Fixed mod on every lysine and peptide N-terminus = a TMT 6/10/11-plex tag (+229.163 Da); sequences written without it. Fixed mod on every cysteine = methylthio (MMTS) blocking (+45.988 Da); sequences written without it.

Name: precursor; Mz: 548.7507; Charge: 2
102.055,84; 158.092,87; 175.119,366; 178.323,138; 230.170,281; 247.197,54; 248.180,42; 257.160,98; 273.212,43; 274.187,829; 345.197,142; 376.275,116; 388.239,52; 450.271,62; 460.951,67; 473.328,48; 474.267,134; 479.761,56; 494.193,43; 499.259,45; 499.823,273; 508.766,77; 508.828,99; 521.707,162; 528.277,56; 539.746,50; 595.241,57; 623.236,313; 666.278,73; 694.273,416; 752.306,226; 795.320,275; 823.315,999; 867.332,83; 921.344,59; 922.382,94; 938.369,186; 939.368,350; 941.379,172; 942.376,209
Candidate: DCEAEVR
How sure: very strong, 99%
Modified residues: only the fixed ones
Molecular formula: C40[13C]4H74N11[15N]O16S2
Calculated monoisotopic mass: 1095.4892 Da
Precursor error: -2.1 ppm
Explained intensity: 65%
Bond coverage: 6 of 6
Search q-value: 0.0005
Observed mass: 1095.487 Da
Peak assignments:
102.055 → imm E
158.092 → y1-NH3+
175.119 → y1+
230.170 → whole tag
257.160 → y2-NH3+
274.187 → y2+
345.197 → b1+
474.267 → y4+
494.193 → b2+
539.746 → p-H2O++
595.241 → a3+
623.236 → b3+
666.278 → a4+
694.273 → b4+
752.306 → y6+
795.320 → a5+
823.315 → b5+
922.382 → b6+

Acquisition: The analysed material came from Mus musculus. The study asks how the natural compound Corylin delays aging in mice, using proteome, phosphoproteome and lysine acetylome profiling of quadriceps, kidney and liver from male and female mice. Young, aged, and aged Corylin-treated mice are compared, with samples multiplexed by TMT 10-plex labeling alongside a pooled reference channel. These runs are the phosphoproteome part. Conditions of this sample: strain: C57BL/6J; material: quadriceps muscle; extract: TiO2 phosphopeptide enrichment (acetyl-lysine flow-through); sex: female; mixed groups: young, aged, aged + Corylin, pooled reference. Proteins were subjected to digestion with trypsin. Instrument for these spectra: Orbitrap Fusion Lumos.